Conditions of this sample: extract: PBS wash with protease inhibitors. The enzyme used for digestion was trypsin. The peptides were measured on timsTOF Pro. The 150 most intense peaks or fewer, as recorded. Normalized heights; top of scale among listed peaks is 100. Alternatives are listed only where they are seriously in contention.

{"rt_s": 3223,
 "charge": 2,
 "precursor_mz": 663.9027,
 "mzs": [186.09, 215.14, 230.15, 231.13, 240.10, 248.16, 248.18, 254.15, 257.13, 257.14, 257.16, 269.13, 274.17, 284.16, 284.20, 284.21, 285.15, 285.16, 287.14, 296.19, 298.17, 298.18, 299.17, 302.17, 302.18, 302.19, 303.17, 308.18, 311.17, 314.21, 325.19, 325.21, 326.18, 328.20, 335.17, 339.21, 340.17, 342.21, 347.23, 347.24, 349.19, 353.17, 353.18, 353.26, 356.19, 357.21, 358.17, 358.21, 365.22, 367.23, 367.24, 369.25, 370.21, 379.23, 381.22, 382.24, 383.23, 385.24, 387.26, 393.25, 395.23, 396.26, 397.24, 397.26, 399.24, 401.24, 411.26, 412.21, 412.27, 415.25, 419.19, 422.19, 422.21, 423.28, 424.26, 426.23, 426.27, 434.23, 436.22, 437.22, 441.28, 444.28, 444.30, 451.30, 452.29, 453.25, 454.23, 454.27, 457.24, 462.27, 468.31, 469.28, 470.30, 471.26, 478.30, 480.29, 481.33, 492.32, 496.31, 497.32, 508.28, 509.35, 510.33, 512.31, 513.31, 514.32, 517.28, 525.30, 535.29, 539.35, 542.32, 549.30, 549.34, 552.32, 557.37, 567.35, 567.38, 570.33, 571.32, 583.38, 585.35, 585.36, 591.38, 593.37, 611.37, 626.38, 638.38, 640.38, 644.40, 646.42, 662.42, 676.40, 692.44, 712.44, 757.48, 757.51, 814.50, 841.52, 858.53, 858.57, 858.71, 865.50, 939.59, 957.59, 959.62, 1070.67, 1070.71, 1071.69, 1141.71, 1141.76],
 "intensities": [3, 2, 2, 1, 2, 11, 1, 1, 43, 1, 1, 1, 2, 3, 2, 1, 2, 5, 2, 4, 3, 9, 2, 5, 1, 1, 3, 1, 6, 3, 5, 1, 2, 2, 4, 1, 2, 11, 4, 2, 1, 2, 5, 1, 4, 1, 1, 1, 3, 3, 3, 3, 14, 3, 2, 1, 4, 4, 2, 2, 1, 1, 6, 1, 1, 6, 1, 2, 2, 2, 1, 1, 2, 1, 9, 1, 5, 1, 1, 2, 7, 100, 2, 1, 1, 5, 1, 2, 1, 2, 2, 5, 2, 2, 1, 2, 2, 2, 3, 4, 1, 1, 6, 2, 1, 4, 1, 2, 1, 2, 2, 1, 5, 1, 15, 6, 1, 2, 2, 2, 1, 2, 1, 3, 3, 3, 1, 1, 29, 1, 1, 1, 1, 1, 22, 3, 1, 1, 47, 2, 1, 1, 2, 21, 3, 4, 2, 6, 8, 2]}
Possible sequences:
  GQALVTLSLPVTK: 99%
Modified residues: none
Elemental formula: C60H107N15O18
Explained intensity: 61%
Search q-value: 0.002
Cleavage: one end was not made by the enzyme
Order not fixed by the main ion series: G1-Q2, T12-K13
Explained peaks: 444.28 y(4), 858.53 y(8), 257.13 b(3), 644.40 y(6), 757.48 y(7), 957.59 y(9), 557.37 y(5), 370.21 b(4), 248.16 y(2), 342.21 a(4), 1141.71 y(11), 441.28 a(5), 397.24 internal SLPV, 401.24 internal VTLS, 469.28 b(5), 426.27 y(4)-18, 353.18 b(4)-17, 347.23 y(3), 385.24 internal ALVT, 296.19 internal LVT-18, 1070.67 y(10), 314.21 internal LVT, 626.38 y(6)-18, 570.33 b(6), 230.15 y(2)-18, 240.10 b(3)-17, 284.20 internal ALV, 415.25 internal TLSL, 539.35 y(5)-18, 939.59 y(9)-18, 470.30 y(9)-18^2, 231.13 y(2)-17, 552.32 b(6)-18, 865.50 b(9)-18